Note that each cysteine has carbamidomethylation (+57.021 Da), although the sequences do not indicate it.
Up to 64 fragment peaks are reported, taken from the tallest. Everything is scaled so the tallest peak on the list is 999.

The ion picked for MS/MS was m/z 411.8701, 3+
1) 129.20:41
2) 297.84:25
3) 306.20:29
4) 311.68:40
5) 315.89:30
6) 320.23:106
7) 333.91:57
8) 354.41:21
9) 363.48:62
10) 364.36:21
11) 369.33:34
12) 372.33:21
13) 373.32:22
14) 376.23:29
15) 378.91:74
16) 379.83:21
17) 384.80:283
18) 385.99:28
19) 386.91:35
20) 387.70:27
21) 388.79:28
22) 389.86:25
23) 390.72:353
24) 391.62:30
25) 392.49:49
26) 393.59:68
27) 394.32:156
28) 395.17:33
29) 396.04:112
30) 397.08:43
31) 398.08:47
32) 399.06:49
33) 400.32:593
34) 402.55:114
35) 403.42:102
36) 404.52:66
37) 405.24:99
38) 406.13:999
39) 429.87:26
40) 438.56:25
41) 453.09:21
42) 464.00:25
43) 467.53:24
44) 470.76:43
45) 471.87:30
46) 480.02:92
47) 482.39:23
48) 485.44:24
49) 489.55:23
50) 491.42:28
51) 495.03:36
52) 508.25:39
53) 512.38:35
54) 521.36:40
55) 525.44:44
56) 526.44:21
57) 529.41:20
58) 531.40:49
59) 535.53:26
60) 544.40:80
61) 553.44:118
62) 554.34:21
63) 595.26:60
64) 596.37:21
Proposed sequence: KM[Oxidation]PEHSTLM[Oxidation]K
Confidence in the match: 0.95
Modified residues: oxidation on M2 and oxidation on M9 | Chemical formula: C51H88N14O17S2 | Precursor error: -0.7 ppm | Matched intensity: 33% | Backbone bonds with an ion: 5 of 9 | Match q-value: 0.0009
Assignments:
320.23	b(5)(2+) or y(8)(3+)
373.32	b(3)
405.24	b(7)-18(2+)
406.13	prec-18(3+)
480.02	y(8)(2+)
508.25	y(4)
544.40	b(9)(2+) or y(9)-18(2+)
553.44	y(9)(2+)
595.26	y(5)
596.37	y(5) iso1

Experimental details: Sample details: run type: standard; material: synthetic tryptic peptide pool. Instrument used: Orbitrap Fusion ETD. Fragmentation used: CID. The fragment scans are low resolution (about ±0.5 m/z). Source: synthetic peptides.